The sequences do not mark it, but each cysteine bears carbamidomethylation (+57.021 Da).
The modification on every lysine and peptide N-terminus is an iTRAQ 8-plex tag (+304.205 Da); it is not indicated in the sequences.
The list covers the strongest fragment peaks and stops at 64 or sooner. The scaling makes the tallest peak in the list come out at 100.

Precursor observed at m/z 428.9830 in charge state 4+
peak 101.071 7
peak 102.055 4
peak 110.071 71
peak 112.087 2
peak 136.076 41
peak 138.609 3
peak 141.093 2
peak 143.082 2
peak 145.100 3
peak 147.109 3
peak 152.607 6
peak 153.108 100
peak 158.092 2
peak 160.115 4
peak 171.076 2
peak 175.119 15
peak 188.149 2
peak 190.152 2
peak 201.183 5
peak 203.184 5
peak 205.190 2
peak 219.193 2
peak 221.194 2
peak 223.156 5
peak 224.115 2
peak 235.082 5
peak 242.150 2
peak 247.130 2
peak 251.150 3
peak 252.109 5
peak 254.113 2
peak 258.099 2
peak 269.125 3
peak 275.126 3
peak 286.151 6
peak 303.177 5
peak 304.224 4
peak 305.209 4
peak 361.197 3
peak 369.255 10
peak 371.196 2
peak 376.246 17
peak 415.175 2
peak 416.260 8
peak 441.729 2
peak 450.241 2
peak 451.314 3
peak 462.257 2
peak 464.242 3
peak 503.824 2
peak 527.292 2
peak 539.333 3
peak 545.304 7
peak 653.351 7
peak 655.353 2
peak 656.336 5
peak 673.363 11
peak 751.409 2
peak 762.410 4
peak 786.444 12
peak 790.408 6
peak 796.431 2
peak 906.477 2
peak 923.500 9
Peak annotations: Q immonium (101.071), E immonium (102.055), H immonium (110.071), R-NH3 immonium (112.087), Y immonium (136.076), y1-NH3 (158.092), y1 (175.119), HI-CO internal (223.156), NH-CO internal (224.115), IQ internal (242.150), HH-CO internal (247.130), HI internal (251.150), NH internal (252.109), HH internal (275.126), y2-NH3 (286.151), y2 (303.177), b1 (376.246), YNH internal (415.175), y3 (416.260), y7²⁺ (462.257), b5²⁺ (464.242), y4-H2O (527.292), y4 (545.304), b3 (653.351), y5-H2O (655.353), y5-NH3 (656.336), y5 (673.363), y6 (786.444), b4 (790.408), y7-NH3 (906.477), y7 (923.500)
Peptide: AYNHHIQELQR
Conf.: firm
Mods: only the fixed ones; Calculated mass: 1711.9061 Da; Precursor error: -1.9 ppm; Intensity explained: 58%; Bonds covered: 9 of 10; Observed mass: 1711.903 Da; Residues whose order the peaks leave open: Y2-N3

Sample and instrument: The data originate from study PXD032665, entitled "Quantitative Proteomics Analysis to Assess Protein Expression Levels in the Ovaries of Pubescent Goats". Sample organism: Capra hircus. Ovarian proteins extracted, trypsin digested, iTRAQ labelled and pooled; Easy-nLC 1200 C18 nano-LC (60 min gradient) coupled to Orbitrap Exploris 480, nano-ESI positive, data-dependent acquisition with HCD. Proteolytic enzyme: trypsin.